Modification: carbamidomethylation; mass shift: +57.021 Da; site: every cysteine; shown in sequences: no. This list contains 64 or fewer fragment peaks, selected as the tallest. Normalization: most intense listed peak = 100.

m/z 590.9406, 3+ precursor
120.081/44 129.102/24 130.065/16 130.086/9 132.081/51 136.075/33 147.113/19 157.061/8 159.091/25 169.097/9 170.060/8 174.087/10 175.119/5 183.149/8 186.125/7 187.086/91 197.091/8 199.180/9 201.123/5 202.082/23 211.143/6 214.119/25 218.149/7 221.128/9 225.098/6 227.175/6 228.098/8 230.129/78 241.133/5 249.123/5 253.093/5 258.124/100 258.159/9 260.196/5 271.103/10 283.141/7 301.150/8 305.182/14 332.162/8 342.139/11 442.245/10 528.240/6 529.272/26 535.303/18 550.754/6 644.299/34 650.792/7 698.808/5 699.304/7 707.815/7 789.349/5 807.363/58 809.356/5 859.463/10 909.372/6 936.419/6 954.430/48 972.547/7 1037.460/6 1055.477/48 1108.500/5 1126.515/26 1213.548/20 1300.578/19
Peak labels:
y1+ +K 147.11
y2+ +A 218.15
y3+ +S 305.18
y4+ +H 442.25
y5+ +S 529.27
y6+ +D 644.30
y7+ +Y 807.36
y8+ +F 954.43
y9+ +T 1055.48
y9++ 528.24
y10+ +A 1126.52
y11+ +S 1213.55
y12+ +S 1300.58
y12++ 650.79
y13++ +N 707.82
b2+ +AW 258.12
y1-H2O+ 129.10
y1-NH3+ 130.09
y2-NH3+ 201.12
y7-H2O+ 789.35
y8-H2O+ 936.42
y9-H2O+ 1037.46
y10-H2O+ 1108.50
y13-H2O++ 698.81
b7-NH3+ 699.30
a2+ 230.13
NS-CO internal 174.09
VN-CO internal 186.13
NS internal 202.08
VN internal 214.12
TF-CO internal 221.13
SH internal 225.10
TF internal 249.12
VNS-H2O internal 283.14
VNS internal 301.15
Imm-F 120.08
Imm-Y 136.08
Imm-W 159.09
Candidates, best first:
1) AWVNSSATFYDSHSAK, probability 99%
Theoretical neutral mass: 1769.8009 Da | Intensity explained: 70% | Backbone bonds with an ion: 14 of 15 | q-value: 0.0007 | Neutral mass: 1769.800 Da | Residues whose order the peaks leave open: A1-W2

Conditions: The digesting enzyme was trypsin. The peptide ions were fragmented by HCD; the mass spectrometer was Q Exactive HF.